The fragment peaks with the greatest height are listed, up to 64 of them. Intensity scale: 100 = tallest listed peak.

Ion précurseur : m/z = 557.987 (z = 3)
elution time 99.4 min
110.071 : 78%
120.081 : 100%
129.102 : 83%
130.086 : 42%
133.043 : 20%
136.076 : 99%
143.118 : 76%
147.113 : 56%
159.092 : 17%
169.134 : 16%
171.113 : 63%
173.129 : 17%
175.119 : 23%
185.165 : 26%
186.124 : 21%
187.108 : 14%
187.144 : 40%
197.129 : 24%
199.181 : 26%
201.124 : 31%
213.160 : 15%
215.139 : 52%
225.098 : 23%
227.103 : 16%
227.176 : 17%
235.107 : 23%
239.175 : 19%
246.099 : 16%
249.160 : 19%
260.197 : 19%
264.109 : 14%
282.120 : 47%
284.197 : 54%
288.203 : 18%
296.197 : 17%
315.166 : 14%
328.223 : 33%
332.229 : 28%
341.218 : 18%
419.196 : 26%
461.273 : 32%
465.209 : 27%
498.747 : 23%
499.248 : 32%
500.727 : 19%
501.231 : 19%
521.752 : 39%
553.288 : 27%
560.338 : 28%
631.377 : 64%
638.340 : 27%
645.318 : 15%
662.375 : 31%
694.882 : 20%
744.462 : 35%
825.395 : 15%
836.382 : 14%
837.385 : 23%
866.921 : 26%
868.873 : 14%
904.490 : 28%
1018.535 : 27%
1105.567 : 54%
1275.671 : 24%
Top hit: LGLLGLSNC[Carbamidomethyl]LAVEGKK (99%)
Elemental formula: C73H130N20O22S | Calculated mass: 1670.9389 Da | Explained intensity: 40% | Cleavages seen: 12 of 15 | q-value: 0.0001 | Neutral mass: 1670.939 Da | Order taken from the database: L1-G2, G5-L6, G14-K15
Fragment annotation: 129.102: y(1)-H2O, 130.086: y(1)-NH3, 133.043: imm. C(cam), 143.118: a(2), 147.113: y(1), 171.113: b(2), 284.197: b(3), 315.166: LSN internal, 332.229: y(3), 341.218: GLLG internal, 461.273: y(4), 553.288: y(10)++, 560.338: y(5), 631.377: y(6), 638.340: y(12)++, 694.882: y(13)++, 744.462: y(7), 904.490: y(8), 1018.535: y(9), 1105.567: y(10), 1275.671: y(12)

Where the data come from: Sample source (organism): Bos taurus. Conditions of this sample: material: rod outer segment membranes. The peptides result from digestion with trypsin. The instrument was Orbitrap Exploris 480, and the fragmentation method was HCD.